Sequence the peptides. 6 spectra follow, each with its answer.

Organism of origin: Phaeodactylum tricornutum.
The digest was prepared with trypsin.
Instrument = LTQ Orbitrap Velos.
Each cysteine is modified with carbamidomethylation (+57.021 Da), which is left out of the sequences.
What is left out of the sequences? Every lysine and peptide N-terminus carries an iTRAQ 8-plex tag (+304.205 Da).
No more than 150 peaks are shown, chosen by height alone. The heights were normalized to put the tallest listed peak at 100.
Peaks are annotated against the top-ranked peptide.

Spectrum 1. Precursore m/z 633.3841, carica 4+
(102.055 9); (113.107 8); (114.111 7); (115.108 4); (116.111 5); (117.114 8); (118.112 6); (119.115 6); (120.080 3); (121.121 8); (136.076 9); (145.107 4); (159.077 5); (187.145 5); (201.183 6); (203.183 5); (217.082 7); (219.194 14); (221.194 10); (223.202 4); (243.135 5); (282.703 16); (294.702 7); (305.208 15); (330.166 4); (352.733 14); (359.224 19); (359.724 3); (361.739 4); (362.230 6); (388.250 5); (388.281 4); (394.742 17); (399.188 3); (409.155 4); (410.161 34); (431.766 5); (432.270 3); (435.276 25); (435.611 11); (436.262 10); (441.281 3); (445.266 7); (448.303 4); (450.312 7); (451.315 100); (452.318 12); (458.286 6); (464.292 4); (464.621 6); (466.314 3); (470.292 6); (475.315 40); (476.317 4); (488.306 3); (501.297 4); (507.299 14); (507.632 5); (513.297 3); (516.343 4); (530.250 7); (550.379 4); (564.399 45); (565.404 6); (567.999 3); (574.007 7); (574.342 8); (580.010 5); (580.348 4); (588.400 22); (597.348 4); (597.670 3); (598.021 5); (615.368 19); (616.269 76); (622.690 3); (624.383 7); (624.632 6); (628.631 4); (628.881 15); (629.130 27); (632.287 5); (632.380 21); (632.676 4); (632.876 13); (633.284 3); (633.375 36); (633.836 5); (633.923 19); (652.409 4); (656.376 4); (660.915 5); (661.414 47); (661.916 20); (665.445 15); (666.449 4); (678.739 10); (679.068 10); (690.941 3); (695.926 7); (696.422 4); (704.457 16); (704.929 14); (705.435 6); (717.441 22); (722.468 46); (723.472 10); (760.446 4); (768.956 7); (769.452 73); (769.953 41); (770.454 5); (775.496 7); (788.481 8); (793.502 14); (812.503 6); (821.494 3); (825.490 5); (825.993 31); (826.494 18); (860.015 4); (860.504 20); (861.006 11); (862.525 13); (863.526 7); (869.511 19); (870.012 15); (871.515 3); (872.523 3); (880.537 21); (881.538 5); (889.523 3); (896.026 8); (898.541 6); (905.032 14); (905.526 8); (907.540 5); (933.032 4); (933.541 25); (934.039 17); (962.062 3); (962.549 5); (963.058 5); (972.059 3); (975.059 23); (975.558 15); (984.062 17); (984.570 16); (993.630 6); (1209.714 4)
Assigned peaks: y(1) +K (451.315); y(2) +L (564.399); y(2)^2 (282.703); y(3) +T (665.445); y(4) +G (722.468); y(4)^2 (361.739); y(5) +A (793.502); y(6) +S (880.537); y(7) +L (993.630); y(10)^2 +KSE (821.494); y(12)^2 +AT (907.540); y(13)^2 +E (972.059); b(1) +G (362.230); b(2) +I (475.315); b(3) +I (588.400); b(4) +E (717.441); b(5) +A (788.481); b(6) +T (889.523); b(7)^2 +K (661.414); b(8)^2 +S (704.929); b(9)^2 +E (769.452); b(10)^2 +L (825.993); b(11)^2 +S (869.511); b(12)^2 +A (905.032); b(13)^2 +G (933.541); b(14)^2 +T (984.062); y(4)-H2O (704.457); y(4)-H2O^2 (352.733); y(5)-H2O (775.496); y(5)-H2O^2 (388.250); y(6)-H2O (862.525); y(6)-H2O^2 (431.766); y(7)-H2O^2 (488.306); y(10)-H2O^2 (812.503); y(12)-H2O^2 (898.541); b(6)-H2O (871.515); b(7)-H2O^2 (652.409); b(8)-H2O^2 (695.926); b(9)-H2O^2 (760.446); b(11)-H2O^2 (860.504); b(12)-H2O^2 (896.026); b(14)-H2O^2 (975.059); precursor-H2O^4 (628.881); precursor-NH3^4 (629.130); internal-SA (159.077); internal-SE (217.082); internal-IE (243.135); internal-SEL (330.166); imm E (102.055); reporter ion (113.107); reporter ion (114.111); reporter ion (115.108); reporter ion (116.111); reporter ion (117.114); reporter ion (118.112); reporter ion (119.115); reporter ion (121.121); y(6)-H2O^2 M+1 (432.270); y(1) M+1 (452.318); b(2) M+1 (476.317); y(2) M+1 (565.404); b(7)^2 M+1 (661.916); y(3) M+1 (666.449); b(8)-H2O^2 M+1 (696.422); b(8)^2 M+1 (705.435); y(4) M+1 (723.472); b(9)^2 M+1 (769.953); b(9)^2 M+2 (770.454); b(10)^2 M+1 (826.494); b(11)-H2O^2 M+1 (861.006); y(6)-H2O M+1 (863.526); b(11)^2 M+1 (870.012); b(6)-H2O M+1 (872.523); y(6) M+1 (881.538); b(12)^2 M+1 (905.526); b(13)^2 M+1 (934.039); b(14)-H2O^2 M+1 (975.558); b(14)^2 M+1 (984.570)
Proposed peptides:
* GIIEATKSELSAGTLK (prob. 99%)
Modified residues: only the fixed ones
From protein: RAD23 (hRad23, B7FSN5)
Residues: 28-43
Precursor neutral mass: 2529.507 Da

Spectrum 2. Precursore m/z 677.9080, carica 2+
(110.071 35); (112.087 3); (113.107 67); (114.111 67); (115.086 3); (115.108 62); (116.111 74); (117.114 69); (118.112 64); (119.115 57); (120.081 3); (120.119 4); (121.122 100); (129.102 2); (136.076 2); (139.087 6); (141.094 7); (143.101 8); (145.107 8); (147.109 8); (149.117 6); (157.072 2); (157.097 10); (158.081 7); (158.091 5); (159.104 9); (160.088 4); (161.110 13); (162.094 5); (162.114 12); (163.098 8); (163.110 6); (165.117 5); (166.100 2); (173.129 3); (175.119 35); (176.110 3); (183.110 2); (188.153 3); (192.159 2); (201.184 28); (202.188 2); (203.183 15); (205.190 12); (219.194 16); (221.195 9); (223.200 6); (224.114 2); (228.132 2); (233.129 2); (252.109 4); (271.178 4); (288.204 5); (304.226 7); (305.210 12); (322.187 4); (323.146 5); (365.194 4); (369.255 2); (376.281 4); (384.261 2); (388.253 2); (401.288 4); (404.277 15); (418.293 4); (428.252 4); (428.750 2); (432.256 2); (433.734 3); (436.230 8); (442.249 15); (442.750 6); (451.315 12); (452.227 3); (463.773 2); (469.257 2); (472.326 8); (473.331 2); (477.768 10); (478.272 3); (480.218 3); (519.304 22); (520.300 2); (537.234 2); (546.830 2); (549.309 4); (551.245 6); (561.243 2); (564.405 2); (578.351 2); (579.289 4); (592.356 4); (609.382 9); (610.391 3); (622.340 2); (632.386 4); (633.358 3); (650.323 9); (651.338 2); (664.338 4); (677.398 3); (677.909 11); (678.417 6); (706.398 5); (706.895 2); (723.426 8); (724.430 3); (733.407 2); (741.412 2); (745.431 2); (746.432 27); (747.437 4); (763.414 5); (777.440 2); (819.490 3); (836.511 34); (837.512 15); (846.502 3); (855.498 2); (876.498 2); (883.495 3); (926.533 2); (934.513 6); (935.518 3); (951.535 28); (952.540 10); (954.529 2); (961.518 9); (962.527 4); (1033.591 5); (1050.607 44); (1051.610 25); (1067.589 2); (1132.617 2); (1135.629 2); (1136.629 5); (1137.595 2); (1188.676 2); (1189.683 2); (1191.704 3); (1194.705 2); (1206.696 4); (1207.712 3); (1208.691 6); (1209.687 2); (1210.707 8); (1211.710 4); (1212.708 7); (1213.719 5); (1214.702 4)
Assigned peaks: y(1) +R (175.119); y(2) +I (288.204); y(3) +L (401.288); y(4) +A (472.326); y(5) +H (609.382); y(6) +N (723.426); y(7) +I (836.511); y(8) +D (951.535); b(1) +V (404.277); b(2) +D (519.304); b(3) +I (632.386); b(4) +N (746.432); b(5) +H (883.495); b(5)^2 (442.249); b(6) +A (954.529); b(6)^2 (477.768); y(1)-NH3 (158.091); y(2)-NH3 (271.178); y(3)-NH3 (384.261); y(5)-NH3 (592.356); y(6)-NH3 (706.398); y(7)-NH3 (819.490); y(8)-NH3 (934.513); b(5)-NH3^2 (433.734); b(6)-NH3^2 (469.257); a(1) (376.281); a(5) (855.498); a(6) (926.533); precursor^2 (677.909); internal-NH-CO (224.114); internal-IN (228.132); internal-NH (252.109); internal-HAL (322.187); internal-NHA (323.146); internal-INH (365.194); internal-INHA (436.230); internal-DINH (480.218); imm H (110.071); imm R-NH3 (112.087); whole tag (305.210); reporter ion (113.107); reporter ion (114.111); reporter ion (115.108); reporter ion (116.111); reporter ion (117.114); reporter ion (118.112); reporter ion (119.115); reporter ion (120.119); reporter ion (121.122); b(5)^2 M+1 (442.750); y(4) M+1 (473.331); b(6)^2 M+1 (478.272); y(5) M+1 (610.391); precursor^2 M+1 (678.417); y(6) M+1 (724.430); b(4) M+1 (747.437); y(7) M+1 (837.512); y(8)-NH3 M+1 (935.518); y(8) M+1 (952.540)
Proposed peptides:
* VDINHALIR (prob. 99%)
Modified residues: only the fixed ones
From protein: Helicase ATP-binding domain-containing protein (PTTT1_LOCUS40659, A0A8J9X5G1)
Residues: 749-757
Precursor neutral mass: 1353.801 Da

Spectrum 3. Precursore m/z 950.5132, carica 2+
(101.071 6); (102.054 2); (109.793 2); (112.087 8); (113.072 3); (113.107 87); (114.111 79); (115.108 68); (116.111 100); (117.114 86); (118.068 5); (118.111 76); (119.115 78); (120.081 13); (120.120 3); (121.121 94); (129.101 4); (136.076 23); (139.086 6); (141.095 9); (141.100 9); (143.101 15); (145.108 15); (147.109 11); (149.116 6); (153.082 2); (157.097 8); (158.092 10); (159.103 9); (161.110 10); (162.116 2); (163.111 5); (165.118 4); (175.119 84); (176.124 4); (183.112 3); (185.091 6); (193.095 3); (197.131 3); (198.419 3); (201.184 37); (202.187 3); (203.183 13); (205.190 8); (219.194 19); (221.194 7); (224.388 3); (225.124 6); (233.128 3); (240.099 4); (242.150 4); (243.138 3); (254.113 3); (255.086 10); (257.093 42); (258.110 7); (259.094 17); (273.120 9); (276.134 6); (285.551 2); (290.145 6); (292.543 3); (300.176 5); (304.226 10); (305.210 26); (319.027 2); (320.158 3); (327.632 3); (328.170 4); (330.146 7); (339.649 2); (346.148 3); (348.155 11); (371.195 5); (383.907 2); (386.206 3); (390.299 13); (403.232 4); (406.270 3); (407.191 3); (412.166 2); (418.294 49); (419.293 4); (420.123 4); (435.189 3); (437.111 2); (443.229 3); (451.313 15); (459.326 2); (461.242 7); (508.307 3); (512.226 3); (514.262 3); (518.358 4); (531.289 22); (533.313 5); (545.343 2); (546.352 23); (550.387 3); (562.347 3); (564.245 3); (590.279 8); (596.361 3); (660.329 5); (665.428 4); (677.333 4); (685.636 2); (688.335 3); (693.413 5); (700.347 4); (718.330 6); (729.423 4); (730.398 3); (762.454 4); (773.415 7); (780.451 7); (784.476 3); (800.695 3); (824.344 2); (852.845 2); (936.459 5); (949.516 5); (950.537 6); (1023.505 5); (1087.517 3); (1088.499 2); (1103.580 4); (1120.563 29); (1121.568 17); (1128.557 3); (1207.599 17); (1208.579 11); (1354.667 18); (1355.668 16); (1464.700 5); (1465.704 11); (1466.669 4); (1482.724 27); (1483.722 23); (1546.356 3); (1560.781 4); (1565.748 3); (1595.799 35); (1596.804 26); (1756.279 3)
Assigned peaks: y(1) +R (175.119); y(2) +D (290.145); y(3) +I (403.232); y(4) +Q (531.289); y(5) +E (660.329); y(6) +L (773.415); y(8) +SY (1023.505); y(9) +P (1120.563); y(10) +S (1207.599); y(11) +F (1354.667); y(12) +Q (1482.724); b(1) +I (418.294); b(2) +Q (546.352); b(3) +F (693.413); b(4) +S (780.451); y(1)-NH3 (158.092); y(2)-NH3 (273.120); y(3)-NH3 (386.206); y(4)-NH3 (514.262); y(12)-H2O (1464.700); y(12)-NH3 (1465.704); b(4)-H2O (762.454); a(1) (390.299); a(2) (518.358); a(3) (665.428); internal-SP-CO (157.097); internal-SP (185.091); internal-EQ-H2O (240.099); internal-QI (242.150); internal-EQ (258.110); internal-QF (276.134); internal-PSY-H2O (330.146); internal-PSY (348.155); internal-LEQ (371.195); internal-SPSY (435.189); internal-PSYL (461.242); internal-PSYLE (590.279); imm Q (101.071); imm E (102.054); imm R-NH3 (112.087); imm Y (136.076); whole tag (305.210); reporter ion (113.107); reporter ion (114.111); reporter ion (115.108); reporter ion (116.111); reporter ion (117.114); reporter ion (118.111); reporter ion (119.115); reporter ion (120.120); reporter ion (121.121); y(1) M+1 (176.124); y(9) M+1 (1121.568); y(11) M+1 (1355.668); y(12) M+1 (1483.722)
Proposed peptides:
* IQFSPSYLEQIDR (prob. 99%)
Modified residues: only the fixed ones
From protein: Solute carrier protein 4 family (ptSLC4-6, L8AX97)
Residues: 113-125
Precursor neutral mass: 1899.012 Da

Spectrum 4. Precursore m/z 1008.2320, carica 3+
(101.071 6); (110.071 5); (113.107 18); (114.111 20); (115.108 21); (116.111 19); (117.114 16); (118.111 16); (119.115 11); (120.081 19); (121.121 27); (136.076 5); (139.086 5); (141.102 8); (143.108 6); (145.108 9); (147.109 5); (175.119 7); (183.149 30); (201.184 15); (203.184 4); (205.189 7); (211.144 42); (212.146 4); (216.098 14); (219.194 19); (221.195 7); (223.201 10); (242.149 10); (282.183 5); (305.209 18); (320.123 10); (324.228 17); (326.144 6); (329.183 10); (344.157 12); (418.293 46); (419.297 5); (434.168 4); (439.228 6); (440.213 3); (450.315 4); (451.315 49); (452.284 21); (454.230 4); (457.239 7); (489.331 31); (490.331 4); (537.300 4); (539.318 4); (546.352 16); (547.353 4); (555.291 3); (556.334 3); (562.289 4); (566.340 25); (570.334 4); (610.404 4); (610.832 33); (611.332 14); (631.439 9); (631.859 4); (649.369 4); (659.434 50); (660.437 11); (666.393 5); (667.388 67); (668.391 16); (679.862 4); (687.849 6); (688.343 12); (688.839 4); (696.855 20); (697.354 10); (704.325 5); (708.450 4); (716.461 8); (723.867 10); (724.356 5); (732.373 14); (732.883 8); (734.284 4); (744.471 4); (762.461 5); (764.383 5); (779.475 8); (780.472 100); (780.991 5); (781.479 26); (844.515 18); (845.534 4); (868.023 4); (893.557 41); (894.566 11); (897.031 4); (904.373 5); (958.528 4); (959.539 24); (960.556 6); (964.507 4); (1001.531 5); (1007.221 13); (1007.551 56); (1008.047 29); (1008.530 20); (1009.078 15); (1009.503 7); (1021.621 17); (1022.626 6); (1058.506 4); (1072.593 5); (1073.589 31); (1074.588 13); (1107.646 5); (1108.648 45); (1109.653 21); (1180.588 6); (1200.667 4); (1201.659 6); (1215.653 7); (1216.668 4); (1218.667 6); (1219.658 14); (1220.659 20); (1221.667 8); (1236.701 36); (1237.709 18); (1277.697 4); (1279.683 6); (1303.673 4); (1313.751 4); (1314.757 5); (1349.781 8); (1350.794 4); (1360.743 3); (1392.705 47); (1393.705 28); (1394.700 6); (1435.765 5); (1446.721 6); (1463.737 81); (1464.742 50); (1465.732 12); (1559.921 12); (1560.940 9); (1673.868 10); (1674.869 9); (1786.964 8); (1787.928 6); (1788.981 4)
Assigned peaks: y(1) +K (451.315); y(2) +D (566.340); y(3) +T (667.388); y(4) +I (780.472); y(5) +I (893.557); y(6) +Q (1021.621); y(7) +S (1108.648); y(8) +Q (1236.701); y(9) +I (1349.781); y(11) +PL (1559.921); b(1) +L (418.293); b(2) +A (489.331); b(3) +G (546.352); b(4) +I (659.434); b(5) +G (716.461); b(6) +Q (844.515); b(7) +D (959.539); b(8) +N (1073.589); b(9) +F (1220.659); b(11) +GD (1392.705); b(12) +A (1463.737); b(14) +PL (1673.868); b(15) +I (1786.964); y(4)-H2O (762.461); y(9)-H2O^2 (666.393); b(12)-NH3 (1446.721); a(4) (631.439); internal-PL-CO (183.149); internal-PL (211.144); internal-QS (216.098); internal-IQ (242.149); internal-FGD (320.123); internal-PLI (324.228); internal-QSQ-H2O (326.144); internal-QSQ (344.157); internal-DNFG (434.168); internal-PLIQ (452.284); internal-IQSQ (457.239); internal-PLIQS (539.318); imm Q (101.071); whole tag (305.209); reporter ion (113.107); reporter ion (114.111); reporter ion (115.108); reporter ion (116.111); reporter ion (117.114); reporter ion (118.111); reporter ion (119.115); reporter ion (121.121); internal-PL M+1 (212.146); b(1) M+1 (419.297); b(2) M+1 (490.331); b(3) M+1 (547.353); b(4) M+1 (660.437); y(3) M+1 (668.391); y(4) M+1 (781.479); y(5) M+1 (894.566); y(6) M+1 (1022.626); b(8) M+1 (1074.588); y(7) M+1 (1109.653); b(9) M+1 (1221.667); y(8) M+1 (1237.709); y(9) M+1 (1350.794); b(11) M+1 (1393.705); b(11) M+2 (1394.700); b(12) M+1 (1464.742); b(14) M+1 (1674.869)
Proposed peptides:
* LAGIGQDNFGDAPLIQSQIITDK (prob. 99%)
Modified residues: only the fixed ones
From protein: aspartate--tRNA ligase (PTTT1_LOCUS7921, A0A8J9TF93)
Residues: 78-100
Precursor neutral mass: 3021.674 Da

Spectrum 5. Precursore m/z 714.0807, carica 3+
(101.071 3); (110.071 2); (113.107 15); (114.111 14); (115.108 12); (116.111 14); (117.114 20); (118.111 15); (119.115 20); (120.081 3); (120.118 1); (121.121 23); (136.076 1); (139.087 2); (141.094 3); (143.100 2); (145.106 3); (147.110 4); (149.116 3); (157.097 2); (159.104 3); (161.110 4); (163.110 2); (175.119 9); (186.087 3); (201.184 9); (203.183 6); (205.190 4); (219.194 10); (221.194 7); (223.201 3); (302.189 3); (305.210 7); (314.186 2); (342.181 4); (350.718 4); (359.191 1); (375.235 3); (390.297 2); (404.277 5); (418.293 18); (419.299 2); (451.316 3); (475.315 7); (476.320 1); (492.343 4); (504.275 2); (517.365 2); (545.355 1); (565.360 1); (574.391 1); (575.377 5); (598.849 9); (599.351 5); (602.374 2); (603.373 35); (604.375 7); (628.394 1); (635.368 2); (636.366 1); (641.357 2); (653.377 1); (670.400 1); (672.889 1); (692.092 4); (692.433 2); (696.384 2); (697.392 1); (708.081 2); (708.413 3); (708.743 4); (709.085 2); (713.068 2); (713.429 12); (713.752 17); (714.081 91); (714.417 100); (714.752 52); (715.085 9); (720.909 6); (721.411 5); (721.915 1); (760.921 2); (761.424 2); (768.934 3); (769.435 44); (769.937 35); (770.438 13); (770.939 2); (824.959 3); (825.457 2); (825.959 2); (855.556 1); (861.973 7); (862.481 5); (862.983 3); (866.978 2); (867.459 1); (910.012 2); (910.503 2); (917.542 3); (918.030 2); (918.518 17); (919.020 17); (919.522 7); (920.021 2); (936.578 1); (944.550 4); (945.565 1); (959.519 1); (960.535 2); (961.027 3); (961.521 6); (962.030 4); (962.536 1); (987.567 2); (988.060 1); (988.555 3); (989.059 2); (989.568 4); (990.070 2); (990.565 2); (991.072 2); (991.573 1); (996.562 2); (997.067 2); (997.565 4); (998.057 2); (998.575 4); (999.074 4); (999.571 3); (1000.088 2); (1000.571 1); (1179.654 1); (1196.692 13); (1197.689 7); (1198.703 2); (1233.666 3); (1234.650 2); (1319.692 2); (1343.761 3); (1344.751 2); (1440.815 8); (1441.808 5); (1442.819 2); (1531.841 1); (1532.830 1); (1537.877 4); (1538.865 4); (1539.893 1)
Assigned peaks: y(1) +R (175.119); y(3) +SL (375.235); y(4) +E (504.275); y(5) +K (936.578); y(7) +PY (1196.692); y(7)^2 (598.849); y(8) +F (1343.761); y(9) +P (1440.815); y(9)^2 (720.909); y(10) +P (1537.877); y(10)^2 (769.435); y(12)^2 +GQ (861.973); b(1) +I (418.293); b(2) +G (475.315); b(3) +Q (603.373); b(6) +PPF (944.550); y(7)-NH3 (1179.654); y(10)-NH3^2 (760.921); y(11)-NH3^2 (824.959); b(11)-H2O^2 (918.030); b(11)-NH3^2 (918.518); a(1) (390.297); a(3) (575.377); precursor-H2O^3 (708.081); precursor^3 (714.081); internal-GQ (186.087); internal-PPF (342.181); imm Q (101.071); imm Y (136.076); whole tag (305.210); reporter ion (113.107); reporter ion (114.111); reporter ion (115.108); reporter ion (116.111); reporter ion (117.114); reporter ion (118.111); reporter ion (119.115); reporter ion (120.118); reporter ion (121.121); b(1) M+1 (419.299); b(2) M+1 (476.320); y(7)^2 M+1 (599.351); b(3) M+1 (604.375); precursor-H2O^3 M+1 (708.413); precursor-H2O^3 M+2 (708.743); precursor^3 M+1 (714.417); precursor^3 M+2 (714.752); precursor^3 M+3 (715.085); y(9)^2 M+1 (721.411); y(9)^2 M+2 (721.915); y(10)-NH3^2 M+1 (761.424); y(10)^2 M+1 (769.937); y(10)^2 M+2 (770.438); y(10)^2 M+3 (770.939); y(11)-NH3^2 M+1 (825.457); y(11)-NH3^2 M+2 (825.959); y(12)^2 M+1 (862.481); y(12)^2 M+2 (862.983); b(11)-NH3^2 M+1 (919.020); b(11)-NH3^2 M+2 (919.522); b(11)-NH3^2 M+3 (920.021); y(7) M+1 (1197.689); y(9) M+1 (1441.808); y(9) M+2 (1442.819)
Proposed peptides:
* IGQPPFPYKESLR (prob. 99%)
Modified residues: only the fixed ones
From protein: Macrocin O-methyltransferase (PTTT1_LOCUS32913, A0A8J9SAW5)
Residues: 120-132
Precursor neutral mass: 2139.220 Da

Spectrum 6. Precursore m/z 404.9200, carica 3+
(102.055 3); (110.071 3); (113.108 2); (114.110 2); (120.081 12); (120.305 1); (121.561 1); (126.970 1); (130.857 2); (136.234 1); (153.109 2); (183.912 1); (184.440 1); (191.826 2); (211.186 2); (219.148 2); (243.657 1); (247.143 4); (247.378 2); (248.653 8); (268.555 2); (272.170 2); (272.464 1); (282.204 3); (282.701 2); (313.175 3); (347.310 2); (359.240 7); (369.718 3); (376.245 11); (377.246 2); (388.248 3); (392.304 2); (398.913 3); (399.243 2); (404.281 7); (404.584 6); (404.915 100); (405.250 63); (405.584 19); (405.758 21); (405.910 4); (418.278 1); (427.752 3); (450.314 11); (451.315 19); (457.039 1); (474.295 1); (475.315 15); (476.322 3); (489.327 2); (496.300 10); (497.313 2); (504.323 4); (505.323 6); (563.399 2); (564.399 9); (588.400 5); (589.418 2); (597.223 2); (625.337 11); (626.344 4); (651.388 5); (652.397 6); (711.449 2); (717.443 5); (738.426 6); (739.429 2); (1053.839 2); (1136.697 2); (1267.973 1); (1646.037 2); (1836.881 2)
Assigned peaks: y(3) +ALR (359.240); y(4) +H (496.300); y(4)^2 (248.653); y(5) +E (625.337); y(5)^2 (313.175); y(6) +L (738.426); y(6)^2 (369.718); b(1) +A (376.245); b(2) +V (475.315); b(3) +L (588.400); b(4) +E (717.443); b(5)^2 +H (427.752); precursor-H2O^3 (398.913); precursor^3 (404.915); imm E (102.055); imm H (110.071); reporter ion (113.108); reporter ion (114.110); b(1) M+1 (377.246); precursor^3 M+1 (405.250); precursor^3 M+2 (405.584); b(2) M+1 (476.322); y(5) M+1 (626.344); y(6) M+1 (739.429)
Proposed peptides:
* AVLEHALR (prob. 98%)
Modified residues: only the fixed ones
From protein: Ubiquitin fusion degradation protein (hUfd1, B7FTW2)
Residues: 137-144
Precursor neutral mass: 1211.738 Da